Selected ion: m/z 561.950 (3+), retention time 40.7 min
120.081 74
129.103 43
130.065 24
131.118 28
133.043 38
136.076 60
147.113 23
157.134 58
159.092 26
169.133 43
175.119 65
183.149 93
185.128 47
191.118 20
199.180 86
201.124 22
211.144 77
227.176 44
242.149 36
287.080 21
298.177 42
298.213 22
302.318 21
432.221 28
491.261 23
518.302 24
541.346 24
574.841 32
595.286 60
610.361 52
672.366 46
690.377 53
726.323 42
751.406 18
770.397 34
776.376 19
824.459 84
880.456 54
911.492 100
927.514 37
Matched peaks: 133.043: imm(C(cam)) | 136.076: imm(Y) | 175.119: y1 | 287.080: b3-H2O | 518.302: y8++ | 574.841: y9++ | 610.361: y10++ | 690.377: y11++ | 770.397: y12++
First choice: GSC(+57.02)C(+57.02)ALLVYDITRR
Probability: 90%
Calculated monoisotopic mass: 1682.8232 Da | Intensity explained: 22% | Cleavages seen: 6 of 13 | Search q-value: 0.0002 | From protein: Rab2a/ P-loop containing nucleoside triphosphate hydrolase superfamily protein (QR46_4030, A0A132NPN4) | Species: Giardia duodenalis | Measured neutral mass: 1682.828 Da

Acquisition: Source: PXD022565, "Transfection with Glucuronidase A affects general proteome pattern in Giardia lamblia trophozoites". The sample comes from Giardia duodenalis assemblage B. enzyme=trypsin. The instrument was Q Exactive HF, and the fragmentation method was HCD.